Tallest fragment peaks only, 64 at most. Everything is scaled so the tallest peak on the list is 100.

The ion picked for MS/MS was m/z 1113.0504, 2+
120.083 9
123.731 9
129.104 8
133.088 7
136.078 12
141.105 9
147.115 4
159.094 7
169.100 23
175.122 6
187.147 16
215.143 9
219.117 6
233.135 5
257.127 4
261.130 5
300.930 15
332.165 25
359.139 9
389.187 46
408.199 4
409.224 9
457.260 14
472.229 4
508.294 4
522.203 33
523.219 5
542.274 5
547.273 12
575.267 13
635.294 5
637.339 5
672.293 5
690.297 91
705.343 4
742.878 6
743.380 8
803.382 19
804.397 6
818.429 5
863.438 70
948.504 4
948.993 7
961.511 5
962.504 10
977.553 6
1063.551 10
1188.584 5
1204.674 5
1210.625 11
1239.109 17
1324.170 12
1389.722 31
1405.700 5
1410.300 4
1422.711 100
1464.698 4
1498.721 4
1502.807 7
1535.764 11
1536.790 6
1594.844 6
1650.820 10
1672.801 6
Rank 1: [Delta:H(2)C(2)]-AAYGWDLPDFTVPEEVYAR
Estimated confidence: high
Modifications: an acetaldehyde adduct on the N-terminus | Monoisotopic mass: 2224.0477 Da | Intensity explained: 65% | Bonds covered: 14 of 18 | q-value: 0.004 | Protein match: Transketolase (tkt, A0A1D2K664) | Organism: Brochothrix thermosphacta | Measured neutral mass: 2224.086 Da | Residues the ladder does not order: A1-A2, P8-D9, P13-E14, Y17-A18
Fragment matches:
175.12	y1
409.22	y3
508.29	y4
637.34	y5
863.44	y7
962.50	y8
1063.55	y9
1210.63	y10
1422.71	y12
1650.82	y14
169.10	b2
332.17	b3
389.19	b4
575.27	b5
690.30	b6
803.38	b7
672.29	b6-H2O
141.11	a2
547.27	a5
359.14	internal-GWD
522.20	internal-YGWD
120.08	immonium F
136.08	immonium Y
159.09	immonium W

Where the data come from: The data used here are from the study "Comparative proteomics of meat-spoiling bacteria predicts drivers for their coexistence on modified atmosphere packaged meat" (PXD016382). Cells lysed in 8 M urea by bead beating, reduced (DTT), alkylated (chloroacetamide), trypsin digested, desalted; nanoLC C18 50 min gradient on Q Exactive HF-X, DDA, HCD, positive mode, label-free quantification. Recorded for this sample: material: bacterial cells; medium: meat simulation medium; time: exponential growth phase. Peptides were produced with trypsin as the protease. The spectra come from Q Exactive HF-X, and fragmentation was by HCD.